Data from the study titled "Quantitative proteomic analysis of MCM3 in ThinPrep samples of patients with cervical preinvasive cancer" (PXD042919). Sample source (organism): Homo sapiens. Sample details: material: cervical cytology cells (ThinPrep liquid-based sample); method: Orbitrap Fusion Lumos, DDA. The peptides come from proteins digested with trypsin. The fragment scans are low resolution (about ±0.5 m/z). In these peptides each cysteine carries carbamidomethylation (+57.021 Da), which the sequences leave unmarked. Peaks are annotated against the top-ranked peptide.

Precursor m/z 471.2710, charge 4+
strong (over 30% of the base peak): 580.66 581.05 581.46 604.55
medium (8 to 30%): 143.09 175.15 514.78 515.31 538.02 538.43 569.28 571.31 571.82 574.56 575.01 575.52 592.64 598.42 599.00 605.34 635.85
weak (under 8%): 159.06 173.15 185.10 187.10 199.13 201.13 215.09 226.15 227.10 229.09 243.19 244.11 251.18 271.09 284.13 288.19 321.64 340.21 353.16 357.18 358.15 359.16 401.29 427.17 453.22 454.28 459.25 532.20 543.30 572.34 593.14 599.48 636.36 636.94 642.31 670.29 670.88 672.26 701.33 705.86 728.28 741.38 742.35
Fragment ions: 175.15 is y1, 288.19 is y2, 401.29 is y3, 543.30 is y5, 672.26 is y6, 514.78 is y9++, 571.31 is y10++, 635.85 is y11++, 538.02 is y14+++, 580.66 is y15+++, 604.55 is y16+++, 143.09 is b2, 427.17 is b4
Leading candidate: AAQRGQELSRLEAAILR
ID confidence: 0.99
Close rivals: -
Formula: C79H140N28O25
Monoisotopic mass: 1881.0544 Da
Precursor error: +0.2 ppm
Backbone bonds with an ion: 12 of 16
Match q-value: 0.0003
Protein: Envoplakin (EVPL, Q92817)
Position in protein: 1631-1647
Protein's organism: Homo sapiens
Neutral mass: 1881.055 Da